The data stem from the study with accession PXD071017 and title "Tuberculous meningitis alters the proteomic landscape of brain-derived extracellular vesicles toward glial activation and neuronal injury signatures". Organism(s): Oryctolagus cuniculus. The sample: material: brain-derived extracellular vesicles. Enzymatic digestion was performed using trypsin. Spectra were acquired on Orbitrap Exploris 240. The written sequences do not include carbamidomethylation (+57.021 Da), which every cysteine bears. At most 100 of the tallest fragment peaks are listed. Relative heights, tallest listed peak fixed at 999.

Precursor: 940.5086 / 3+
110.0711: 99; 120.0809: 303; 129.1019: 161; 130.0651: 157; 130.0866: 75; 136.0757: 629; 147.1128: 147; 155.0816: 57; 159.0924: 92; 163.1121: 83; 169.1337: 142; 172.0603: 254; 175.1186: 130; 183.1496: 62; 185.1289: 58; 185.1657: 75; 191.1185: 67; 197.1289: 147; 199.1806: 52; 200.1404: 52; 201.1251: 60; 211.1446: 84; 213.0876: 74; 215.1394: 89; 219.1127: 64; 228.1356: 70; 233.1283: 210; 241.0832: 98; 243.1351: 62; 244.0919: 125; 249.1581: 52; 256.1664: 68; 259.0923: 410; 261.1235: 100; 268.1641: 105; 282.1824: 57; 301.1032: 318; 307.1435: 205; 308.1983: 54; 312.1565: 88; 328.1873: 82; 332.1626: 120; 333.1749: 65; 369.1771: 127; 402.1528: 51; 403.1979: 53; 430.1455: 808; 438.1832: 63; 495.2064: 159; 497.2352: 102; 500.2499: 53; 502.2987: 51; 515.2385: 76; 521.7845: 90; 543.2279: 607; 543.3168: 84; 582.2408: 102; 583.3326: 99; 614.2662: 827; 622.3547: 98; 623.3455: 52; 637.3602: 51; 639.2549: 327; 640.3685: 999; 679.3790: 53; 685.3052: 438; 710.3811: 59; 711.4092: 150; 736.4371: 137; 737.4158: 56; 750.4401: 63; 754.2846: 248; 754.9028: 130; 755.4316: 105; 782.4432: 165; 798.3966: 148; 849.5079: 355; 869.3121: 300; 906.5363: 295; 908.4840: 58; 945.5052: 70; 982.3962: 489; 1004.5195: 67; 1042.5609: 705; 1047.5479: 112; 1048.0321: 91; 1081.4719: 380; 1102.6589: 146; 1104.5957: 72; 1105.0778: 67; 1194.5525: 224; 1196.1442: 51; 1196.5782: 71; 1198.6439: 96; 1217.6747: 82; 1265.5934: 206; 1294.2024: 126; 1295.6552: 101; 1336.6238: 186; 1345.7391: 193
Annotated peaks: 640.3685 y6 | 1042.5609 y10 | 136.0757 imm(Y) | 849.5079 b8 | 906.5363 b9 | 1345.7391 b13 | 782.4432 y8 | 129.1019 y1-18 | 711.4092 y7 | 147.1128 y1 | 197.1289 b2 | 1102.6589 b11 | 169.1337 a2 | 736.4371 b7 | 369.1771 internal GPVD | 332.1626 internal PYA | 268.1641 internal LGP | 622.3547 y6-18 | 1198.6439 y12 | 521.7845 y10^2 | 312.1565 internal PVD | 543.3168 y5 | 1217.6747 b12 | 130.0866 y1-17 | 945.5052 y9 | 333.1749 y3 | 308.1983 internal PLP | 403.1979 internal PYAA | 500.2499 internal PYAAP | 623.3455 b6 | 637.3602 internal PLPSEI
Best candidate: VPLPSEILGPVDQYLGVPYAAPPIGEK (99%)
Modified residues: none; Monoisotopic mass: 2818.5157 Da; Bond coverage: 17 of 26; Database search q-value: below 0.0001; Protein match: Neuroligin 3 (NLGN3, G1TYL9); Protein positions: 56-82; Species: Oryctolagus cuniculus; Observed mass: 2818.504 Da; Order taken from the database: V1-P2, L3-E6, P10-V11, Y14-L15, G16-V17, P23-I24, G25-E26